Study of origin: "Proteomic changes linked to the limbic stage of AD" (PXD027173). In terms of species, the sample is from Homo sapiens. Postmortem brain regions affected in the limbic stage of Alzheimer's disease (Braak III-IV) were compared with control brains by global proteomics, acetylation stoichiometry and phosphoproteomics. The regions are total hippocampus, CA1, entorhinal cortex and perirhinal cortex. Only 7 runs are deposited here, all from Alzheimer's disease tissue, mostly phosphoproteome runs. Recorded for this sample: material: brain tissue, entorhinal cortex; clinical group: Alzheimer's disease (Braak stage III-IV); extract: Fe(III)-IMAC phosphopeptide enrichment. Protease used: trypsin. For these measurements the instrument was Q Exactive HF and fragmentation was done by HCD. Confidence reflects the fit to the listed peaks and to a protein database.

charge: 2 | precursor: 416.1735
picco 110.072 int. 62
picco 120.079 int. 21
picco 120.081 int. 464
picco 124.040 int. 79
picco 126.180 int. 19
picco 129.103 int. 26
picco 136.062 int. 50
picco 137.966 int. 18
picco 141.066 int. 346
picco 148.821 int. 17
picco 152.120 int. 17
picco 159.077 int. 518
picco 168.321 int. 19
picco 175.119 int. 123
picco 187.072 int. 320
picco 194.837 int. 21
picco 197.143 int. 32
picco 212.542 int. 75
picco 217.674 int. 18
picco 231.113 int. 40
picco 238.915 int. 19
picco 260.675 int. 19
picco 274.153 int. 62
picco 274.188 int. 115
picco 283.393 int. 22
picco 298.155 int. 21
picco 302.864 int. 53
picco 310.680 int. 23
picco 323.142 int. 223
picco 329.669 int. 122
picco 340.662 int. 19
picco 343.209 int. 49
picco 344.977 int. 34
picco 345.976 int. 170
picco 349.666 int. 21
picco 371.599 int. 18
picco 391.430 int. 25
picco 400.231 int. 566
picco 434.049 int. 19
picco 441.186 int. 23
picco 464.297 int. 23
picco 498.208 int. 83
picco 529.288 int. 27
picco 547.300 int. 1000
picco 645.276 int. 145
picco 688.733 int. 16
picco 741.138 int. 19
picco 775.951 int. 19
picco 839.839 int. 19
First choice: GEFGS(ph)VR
Chance of being right: 0.99
Other candidates: none in contention
Mods: phosphorylation on S5; Calculated monoisotopic mass: 830.3324 Da; Precursor error: +0.1 ppm; Explained intensity: 70%; Backbone bonds with an ion: 5 of 6; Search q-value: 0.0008; Source protein: Tyrosine-protein kinase receptor TYRO3 (TYRO3, Q06418); Location: 527-533; Organism: Homo sapiens; Measured neutral mass: 830.332 Da; Order not fixed by the main ion series: G1-E2
Assigned peaks: 120.081: immonium F | 159.077: a2+ | 175.119: y1+ | 187.072: b2+ | 274.153: y5-H3PO4++ | 274.188: y2+ | 323.142: y5++ | 343.209: y3-H3PO4+ | 400.231: y4-H3PO4+ | 441.186: y3+ | 498.208: y4+ | 547.300: y5-H3PO4+ | 645.276: y5+